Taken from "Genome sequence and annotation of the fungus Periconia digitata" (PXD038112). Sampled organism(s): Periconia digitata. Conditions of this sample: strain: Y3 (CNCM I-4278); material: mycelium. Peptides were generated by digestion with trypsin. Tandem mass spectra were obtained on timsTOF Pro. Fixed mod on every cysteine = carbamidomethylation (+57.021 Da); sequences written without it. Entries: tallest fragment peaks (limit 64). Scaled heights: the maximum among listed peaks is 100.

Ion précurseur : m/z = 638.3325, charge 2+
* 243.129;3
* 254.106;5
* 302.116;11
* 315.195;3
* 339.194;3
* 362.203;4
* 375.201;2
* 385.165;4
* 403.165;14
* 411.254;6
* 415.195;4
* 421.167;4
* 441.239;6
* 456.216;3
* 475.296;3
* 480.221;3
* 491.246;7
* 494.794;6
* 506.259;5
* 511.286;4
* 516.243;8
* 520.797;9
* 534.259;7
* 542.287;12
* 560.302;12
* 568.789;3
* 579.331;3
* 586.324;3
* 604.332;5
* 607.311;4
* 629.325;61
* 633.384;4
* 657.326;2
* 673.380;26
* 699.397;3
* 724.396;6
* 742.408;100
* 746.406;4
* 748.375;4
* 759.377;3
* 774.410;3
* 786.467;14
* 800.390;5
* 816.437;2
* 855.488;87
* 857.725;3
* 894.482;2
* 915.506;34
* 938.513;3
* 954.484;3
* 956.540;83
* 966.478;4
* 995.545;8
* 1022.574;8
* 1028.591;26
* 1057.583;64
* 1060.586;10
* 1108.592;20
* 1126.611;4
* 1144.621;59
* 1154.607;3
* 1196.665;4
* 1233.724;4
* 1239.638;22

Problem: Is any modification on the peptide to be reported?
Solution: No, there is none to report.

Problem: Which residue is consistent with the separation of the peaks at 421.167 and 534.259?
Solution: The spacing of 113.092 matches leucine or isoleucine (L/I), whose residue mass is 113.084.

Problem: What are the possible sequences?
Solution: MSTTLISTFFK 0.99

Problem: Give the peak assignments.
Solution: 302.12 = b3-H2O, 403.17 = b4-H2O, 421.17 = b4, 441.24 = y3, 506.26 = a5, 516.24 = b5-H2O, 534.26 = b5, 542.29 = y4, 629.33 = y5, 724.40 = y6-H2O, 742.41 = y6, 855.49 = y7, 938.51 = y8-H2O, 956.54 = y8, 1057.58 = y9, 1126.61 = y10-H2O, 1144.62 = y10

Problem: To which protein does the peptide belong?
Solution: non-specific serine/threonine protein kinase (PDIGIT_LOCUS893, A0A9W4U1U8), residues 193 to 203.

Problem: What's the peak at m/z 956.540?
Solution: m/z 956.540 is assigned as y8, that is, the last 8 residues (TLISTFFK), charge 1+.